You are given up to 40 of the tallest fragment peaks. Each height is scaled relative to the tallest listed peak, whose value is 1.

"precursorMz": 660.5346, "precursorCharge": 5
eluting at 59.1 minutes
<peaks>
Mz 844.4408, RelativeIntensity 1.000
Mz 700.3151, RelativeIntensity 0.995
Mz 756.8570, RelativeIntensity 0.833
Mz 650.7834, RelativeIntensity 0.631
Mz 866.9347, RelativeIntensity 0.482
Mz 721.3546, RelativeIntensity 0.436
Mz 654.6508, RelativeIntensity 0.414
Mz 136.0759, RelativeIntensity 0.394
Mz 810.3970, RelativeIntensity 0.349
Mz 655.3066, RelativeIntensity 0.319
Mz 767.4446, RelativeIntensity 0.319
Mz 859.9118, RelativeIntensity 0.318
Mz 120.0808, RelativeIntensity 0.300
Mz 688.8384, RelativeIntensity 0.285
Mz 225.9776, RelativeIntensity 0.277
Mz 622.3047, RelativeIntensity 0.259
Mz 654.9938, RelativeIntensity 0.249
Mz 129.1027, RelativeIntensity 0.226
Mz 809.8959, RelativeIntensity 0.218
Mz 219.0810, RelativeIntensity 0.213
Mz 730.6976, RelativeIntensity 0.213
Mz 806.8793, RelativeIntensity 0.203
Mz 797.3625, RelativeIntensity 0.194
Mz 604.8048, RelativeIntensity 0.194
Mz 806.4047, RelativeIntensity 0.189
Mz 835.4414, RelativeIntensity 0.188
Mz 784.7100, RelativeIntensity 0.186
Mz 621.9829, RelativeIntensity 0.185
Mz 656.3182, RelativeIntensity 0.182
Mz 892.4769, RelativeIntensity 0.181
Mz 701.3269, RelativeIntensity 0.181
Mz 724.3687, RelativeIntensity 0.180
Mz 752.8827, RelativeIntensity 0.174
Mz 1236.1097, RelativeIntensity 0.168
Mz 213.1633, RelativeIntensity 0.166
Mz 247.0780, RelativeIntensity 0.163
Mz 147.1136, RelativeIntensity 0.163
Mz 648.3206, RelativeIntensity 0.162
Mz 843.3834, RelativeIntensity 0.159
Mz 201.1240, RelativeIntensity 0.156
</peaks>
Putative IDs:
1) ETEEHAHHLSEVLVPTLHEYILC(cam)AETLK: 90%
Elemental formula: C146H228N38O47S
Precursor mass error: +0.8 ppm
Explained intensity: 47%
Bond coverage: 8 of 27
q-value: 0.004
Precursor neutral mass: 3297.637 Da
Stretches of unproven order: E1-E11, P15-L17, H18-Y20, C23-L27
Interpreted peaks: 147.1136 is y1 +K, 721.3546 is y6, 688.8384 is y11^2, 844.4408 is y14^2 +PTL, 650.7834 is b11^2, 700.3151 is b12^2 +V, 756.8570 is b13^2 +L, 806.4047 is b14^2 +V, 784.7100 is b20^3, 129.1027 is y1-18, 835.4414 is y14-18^2, 201.1240 is LS internal, 136.0759 is imm Y

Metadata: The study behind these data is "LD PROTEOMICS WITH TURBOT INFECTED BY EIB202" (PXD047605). Taxon: Scophthalmus maximus. Experimental condition: material: liver lipid droplets; time: 48 hours post-injection; treatment: PBS injection (control). Protease used: trypsin. Instrument: Q Exactive HF, HCD.